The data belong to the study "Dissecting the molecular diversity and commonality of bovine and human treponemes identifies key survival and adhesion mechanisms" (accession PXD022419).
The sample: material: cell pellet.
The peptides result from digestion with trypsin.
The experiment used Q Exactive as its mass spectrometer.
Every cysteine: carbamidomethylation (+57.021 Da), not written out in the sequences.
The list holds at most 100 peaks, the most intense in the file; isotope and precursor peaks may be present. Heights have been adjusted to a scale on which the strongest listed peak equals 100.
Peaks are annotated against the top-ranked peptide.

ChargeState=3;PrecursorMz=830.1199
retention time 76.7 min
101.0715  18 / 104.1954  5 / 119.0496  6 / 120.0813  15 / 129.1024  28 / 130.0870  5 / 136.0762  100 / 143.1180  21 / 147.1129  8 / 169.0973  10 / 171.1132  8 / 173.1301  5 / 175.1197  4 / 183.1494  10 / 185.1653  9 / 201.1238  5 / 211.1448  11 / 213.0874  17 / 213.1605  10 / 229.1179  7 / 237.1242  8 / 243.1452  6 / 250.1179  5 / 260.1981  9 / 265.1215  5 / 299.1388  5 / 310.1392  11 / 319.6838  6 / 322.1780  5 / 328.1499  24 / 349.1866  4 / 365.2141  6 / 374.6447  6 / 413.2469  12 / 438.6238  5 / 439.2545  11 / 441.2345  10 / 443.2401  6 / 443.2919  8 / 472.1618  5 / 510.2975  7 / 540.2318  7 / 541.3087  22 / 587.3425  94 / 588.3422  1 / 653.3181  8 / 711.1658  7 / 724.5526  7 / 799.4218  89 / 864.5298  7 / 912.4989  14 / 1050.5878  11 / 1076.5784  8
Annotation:
147.11: y1+
260.20: y2+
587.34: y5+
799.42: y7+
912.50: y8+
243.15: b2+
413.25: b4+
541.31: b5+
319.68: b6++
864.53: b8+
1050.59: b10+
129.10: y1-H2O+
130.09: y1-NH3+
143.12: int GI-CO
171.11: int GI
173.13: int VT-CO
183.15: int PL-CO
201.12: int VT
211.14: int PL
213.09: int PD
229.12: int LD
310.14: int PDP
328.15: int PTE
439.25: int PLLD
441.23: int PTEI
540.23: int PDPTE
653.32: int PDPTEI
101.07: Q immonium
136.08: Y immonium
588.34: y5+ isotope
Peptide: NKGIQPLLDAVTYYLPDPTEIK [0.99]
Elemental formula: C115H182N26O35
Calculated mass: 2487.3261 Da
Precursor mass error: +4.7 ppm
Share of listed intensity explained: 79%
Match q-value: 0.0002
Observed mass: 2487.338 Da
Residues the ladder does not order: N1-K2, G3-I4, D9-A10, V11-Y14, P16-D17, P18-E20